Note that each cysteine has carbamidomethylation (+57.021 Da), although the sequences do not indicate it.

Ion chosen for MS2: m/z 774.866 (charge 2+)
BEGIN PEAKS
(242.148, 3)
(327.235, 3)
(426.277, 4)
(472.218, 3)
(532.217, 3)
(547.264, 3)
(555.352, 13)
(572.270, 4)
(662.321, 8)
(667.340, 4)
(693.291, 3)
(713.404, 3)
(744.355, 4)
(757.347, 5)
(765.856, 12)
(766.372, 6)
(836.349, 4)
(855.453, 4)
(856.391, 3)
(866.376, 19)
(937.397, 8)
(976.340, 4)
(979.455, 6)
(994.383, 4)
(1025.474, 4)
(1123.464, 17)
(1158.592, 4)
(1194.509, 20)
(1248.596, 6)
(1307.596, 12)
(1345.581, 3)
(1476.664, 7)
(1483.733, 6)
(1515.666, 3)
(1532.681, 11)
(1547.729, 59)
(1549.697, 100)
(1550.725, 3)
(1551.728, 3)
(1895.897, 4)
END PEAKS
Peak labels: 547.26 = y5 | 836.35 = y7 +CE | 937.40 = y8 +T | 1123.46 = y10 +GE | 1194.51 = y11 +A | 1307.60 = y12 +I | 242.15 = b3 +AAV | 426.28 = b5 +IA | 765.86 = precursor-H2O 2+
Best hit: AAVIAGETCEEDGVK
Confidence: very likely, 90%
Elemental formula: C63H105N17O26S; Calculated monoisotopic mass: 1547.7137 Da; Bonds covered: 6 of 14; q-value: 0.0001

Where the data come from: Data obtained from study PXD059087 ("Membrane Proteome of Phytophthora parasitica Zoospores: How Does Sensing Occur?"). Source species: Phytophthora nicotianae. Experimental condition: material: zoospore flagella membrane fraction; time: zoospore stage; medium: V8 liquid medium, then 2% water agar for 7 days, zoospores released in water; extract: membrane-enriched (Mem-PER), SDS-PAGE gel band in-gel tryptic digest. enzyme=trypsin. Spectrometer: timsTOF Pro.